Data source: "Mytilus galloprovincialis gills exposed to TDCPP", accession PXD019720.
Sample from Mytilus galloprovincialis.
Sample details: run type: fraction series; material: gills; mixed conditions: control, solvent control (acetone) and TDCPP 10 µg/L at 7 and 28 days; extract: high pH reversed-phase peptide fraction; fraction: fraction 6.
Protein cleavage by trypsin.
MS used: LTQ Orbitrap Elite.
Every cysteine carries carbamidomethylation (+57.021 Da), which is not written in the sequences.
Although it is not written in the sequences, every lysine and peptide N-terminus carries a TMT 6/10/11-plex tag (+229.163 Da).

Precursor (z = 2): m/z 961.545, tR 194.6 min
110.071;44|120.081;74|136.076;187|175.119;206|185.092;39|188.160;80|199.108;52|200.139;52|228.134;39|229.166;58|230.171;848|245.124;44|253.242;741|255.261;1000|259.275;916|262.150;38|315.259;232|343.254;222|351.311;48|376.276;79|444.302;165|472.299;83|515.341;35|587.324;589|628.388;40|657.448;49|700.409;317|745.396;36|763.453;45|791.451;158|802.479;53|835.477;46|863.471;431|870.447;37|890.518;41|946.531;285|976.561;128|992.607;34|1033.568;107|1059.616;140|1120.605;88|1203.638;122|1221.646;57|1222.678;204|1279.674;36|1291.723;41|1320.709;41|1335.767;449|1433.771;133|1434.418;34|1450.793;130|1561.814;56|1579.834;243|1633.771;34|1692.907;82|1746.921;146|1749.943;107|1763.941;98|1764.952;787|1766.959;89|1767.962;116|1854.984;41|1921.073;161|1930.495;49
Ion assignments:
| m/z | ion |
|---|---|
| 175.12 | y1 +R |
| 262.15 | y2 +S |
| 802.48 | y7 |
| 946.53 | y9 +GS |
| 1059.62 | y10 +I |
| 1222.68 | y11 +Y |
| 1335.77 | y12 +L |
| 1450.79 | y13 +D |
| 1579.83 | y14 +E |
| 343.25 | b1 +L |
| 472.30 | b2 +E |
| 587.32 | b3 +D |
| 700.41 | b4 +L |
| 863.47 | b5 +Y |
| 976.56 | b6 +I |
| 1033.57 | b7 +G |
| 1120.61 | b8 +S |
| 1221.65 | b9 +T |
| 245.12 | y2-NH3 |
| 1433.77 | y13-NH3 |
| 1561.81 | y14-H2O |
| 1203.64 | b9-H2O |
| 315.26 | a1 |
| 444.30 | a2 |
| 835.48 | a5 |
| 200.14 | internal NI-CO |
| 228.13 | internal NI |
| 136.08 | Y immonium |
| 230.17 | tag ion |
Possible sequences:
1. LEDLYIGSTVNILSR (confidence 99%)
PTMs: only the fixed ones
Molecular formula: C83[13C]4H145N20[15N]O27
Calculated monoisotopic mass: 1921.0723 Da
Cleavages seen: 11 of 14